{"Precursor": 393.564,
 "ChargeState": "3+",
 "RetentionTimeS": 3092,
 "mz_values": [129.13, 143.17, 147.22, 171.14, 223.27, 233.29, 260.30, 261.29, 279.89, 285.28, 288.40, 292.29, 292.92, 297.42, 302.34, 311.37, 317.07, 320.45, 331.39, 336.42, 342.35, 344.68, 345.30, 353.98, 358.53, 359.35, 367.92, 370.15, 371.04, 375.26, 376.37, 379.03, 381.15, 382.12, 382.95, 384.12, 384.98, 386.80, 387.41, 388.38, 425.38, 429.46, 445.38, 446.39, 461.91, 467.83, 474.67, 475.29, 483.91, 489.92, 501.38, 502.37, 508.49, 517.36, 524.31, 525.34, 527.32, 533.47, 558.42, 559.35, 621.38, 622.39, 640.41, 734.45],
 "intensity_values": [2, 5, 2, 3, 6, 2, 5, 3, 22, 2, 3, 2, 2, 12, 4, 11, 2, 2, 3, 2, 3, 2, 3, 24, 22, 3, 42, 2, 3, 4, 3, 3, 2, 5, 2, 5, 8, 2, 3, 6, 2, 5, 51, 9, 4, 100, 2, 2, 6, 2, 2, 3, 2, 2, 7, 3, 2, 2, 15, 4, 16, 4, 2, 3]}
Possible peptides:
* YKESLLGGAIK [confident]
Elemental formula: C54H91N13O16
Theoretical neutral mass: 1177.6707 Da
Share of listed intensity explained: 40%
Cleavages seen: 5 of 10
Identified fragments:
m/z 223.27: y5^2
m/z 260.30: y2
m/z 279.89: y6^2
m/z 311.37: b5^2
m/z 331.39: y3
m/z 367.92: b6^2
m/z 388.38: y4
m/z 445.38: y5
m/z 446.39: y5 iso1
m/z 558.42: y6
m/z 559.35: y6 iso1
m/z 621.38: b5
m/z 622.39: b5 iso1
m/z 734.45: b6

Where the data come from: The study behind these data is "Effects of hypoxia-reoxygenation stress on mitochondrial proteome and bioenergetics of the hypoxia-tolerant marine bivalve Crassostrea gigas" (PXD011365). Organism(s): Magallana gigas. The digestion used trypsin. Fragmentation used: CID. Expect fragment mass errors of up to 0.5 m/z.